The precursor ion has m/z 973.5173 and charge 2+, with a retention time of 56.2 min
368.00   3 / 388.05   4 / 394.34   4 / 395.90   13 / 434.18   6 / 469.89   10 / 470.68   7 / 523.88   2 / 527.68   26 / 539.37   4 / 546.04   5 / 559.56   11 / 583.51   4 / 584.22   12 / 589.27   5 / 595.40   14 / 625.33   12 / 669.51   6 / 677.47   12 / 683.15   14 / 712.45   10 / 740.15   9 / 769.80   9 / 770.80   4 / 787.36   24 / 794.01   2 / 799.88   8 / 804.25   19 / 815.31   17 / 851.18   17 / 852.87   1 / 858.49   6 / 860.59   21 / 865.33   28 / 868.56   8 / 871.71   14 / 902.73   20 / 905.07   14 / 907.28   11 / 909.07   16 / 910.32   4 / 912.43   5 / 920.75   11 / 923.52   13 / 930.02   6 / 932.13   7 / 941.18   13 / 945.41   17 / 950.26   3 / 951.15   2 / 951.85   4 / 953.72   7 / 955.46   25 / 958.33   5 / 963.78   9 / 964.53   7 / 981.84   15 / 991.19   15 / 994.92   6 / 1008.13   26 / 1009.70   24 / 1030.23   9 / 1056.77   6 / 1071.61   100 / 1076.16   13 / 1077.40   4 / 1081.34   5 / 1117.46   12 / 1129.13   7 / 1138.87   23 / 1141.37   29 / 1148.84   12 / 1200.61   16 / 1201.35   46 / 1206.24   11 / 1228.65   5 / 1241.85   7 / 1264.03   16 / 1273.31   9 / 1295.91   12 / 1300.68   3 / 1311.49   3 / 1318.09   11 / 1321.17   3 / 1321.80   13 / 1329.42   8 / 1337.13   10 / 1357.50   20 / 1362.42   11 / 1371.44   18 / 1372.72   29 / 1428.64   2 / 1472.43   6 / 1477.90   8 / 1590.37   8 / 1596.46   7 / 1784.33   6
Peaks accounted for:
589.27 → y5
865.33 → y7
539.37 → y9^2
1477.90 → y13
860.59 → y15^2
584.22 → b5
1228.65 → b11
712.45 → a7
Peptide call: LLELDGVELVFEDDALR
Conf.: 90%
Mods: none | Formula: C87H140N20O30 | Calculated mass: 1945.0044 Da | Precursor error: +8.0 ppm | Cleavages seen: 7 of 16 | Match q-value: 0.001 | Source protein: ATP-dependent Clp protease ATP-binding subunit ClpX (clpX, A0A2T5ILN0) | Protein positions: 335-351 | Residues whose order the peaks leave open: E3-L4, G6-E8, L9-V10, D13-R17

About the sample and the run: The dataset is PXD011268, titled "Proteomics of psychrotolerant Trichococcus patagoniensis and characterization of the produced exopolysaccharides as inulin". The sample was obtained from Trichococcus patagoniensis. Recorded for this sample: strain: DSM 18806T; material: cells; treatment: growth at 30 °C; extract: French press lysate, in-gel tryptic digest; fraction: gel slice b. The protein sample was treated with trypsin for digestion. The measurements used LTQ Orbitrap as the mass spectrometer and CID for fragmentation. MS2 resolution: low (0.5 m/z tolerance).